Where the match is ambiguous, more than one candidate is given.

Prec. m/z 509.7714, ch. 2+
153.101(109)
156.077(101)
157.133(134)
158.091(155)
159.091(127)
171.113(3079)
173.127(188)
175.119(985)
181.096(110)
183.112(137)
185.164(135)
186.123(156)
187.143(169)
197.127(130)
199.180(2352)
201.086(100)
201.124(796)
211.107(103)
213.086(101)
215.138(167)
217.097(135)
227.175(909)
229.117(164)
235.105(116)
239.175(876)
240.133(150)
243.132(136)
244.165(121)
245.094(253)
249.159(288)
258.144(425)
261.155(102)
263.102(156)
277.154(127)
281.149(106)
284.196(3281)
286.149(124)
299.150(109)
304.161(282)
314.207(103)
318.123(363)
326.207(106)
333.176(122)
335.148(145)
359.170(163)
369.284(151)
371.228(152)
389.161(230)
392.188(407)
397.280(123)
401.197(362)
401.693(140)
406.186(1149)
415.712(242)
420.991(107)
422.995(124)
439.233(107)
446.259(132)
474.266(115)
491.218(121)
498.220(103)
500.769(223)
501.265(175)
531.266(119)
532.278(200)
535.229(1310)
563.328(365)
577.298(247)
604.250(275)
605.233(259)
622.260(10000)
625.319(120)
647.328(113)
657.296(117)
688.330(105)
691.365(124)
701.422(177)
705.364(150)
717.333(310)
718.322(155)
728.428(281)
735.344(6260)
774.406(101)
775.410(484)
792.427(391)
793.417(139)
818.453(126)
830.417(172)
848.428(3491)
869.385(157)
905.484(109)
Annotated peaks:
175.119	y1 +R
335.148	y2 +C[Carbamidomethyl]
406.186	y3 +A
535.229	y4 +E
622.260	y5 +S
735.344	y6 +L
848.428	y7 +L
171.113	b2 +GI
284.196	b3 +L
397.280	b4 +L
158.091	y1-NH3
318.123	y2-NH3
389.161	y3-NH3
604.250	y5-H2O
605.233	y5-NH3
717.333	y6-H2O
718.322	y6-NH3
359.170	y6-H2O^2+
830.417	y7-H2O
415.712	y7-H2O^2+
153.101	b2-H2O
369.284	a4
500.769	precursor-H2O^2+
173.127	LS-CO internal
183.112	LS-H2O internal
199.180	IL-CO internal
201.086	EA internal
201.124	LS internal
227.175	IL internal
314.207	LLS internal
Possible sequences:
1. GILLSEAC[Carbamidomethyl]R [secure, 99%]
Modifications: carbamidomethylation on C8 | Precursor error: +0.5 ppm | Matched intensity: 77% | Bond coverage: 7 of 8 | Observed mass: 1017.528 Da | Cleavage: one end was not made by the enzyme | Order not fixed by the main ion series: G1-I2

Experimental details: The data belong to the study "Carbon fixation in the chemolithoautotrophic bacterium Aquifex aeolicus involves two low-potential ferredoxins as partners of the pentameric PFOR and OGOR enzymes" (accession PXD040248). The biological source of the sample is Aquifex aeolicus. Conditions of this sample: strain: VF5; material: cells; medium: SME mineral medium with thiosulfate under H2/CO2; time: late exponential phase; extract: total protein extract (5% SDS), S-Trap digestion. Enzymatic digestion was performed using trypsin. Fragmentation by HCD; spectra measured on Q Exactive.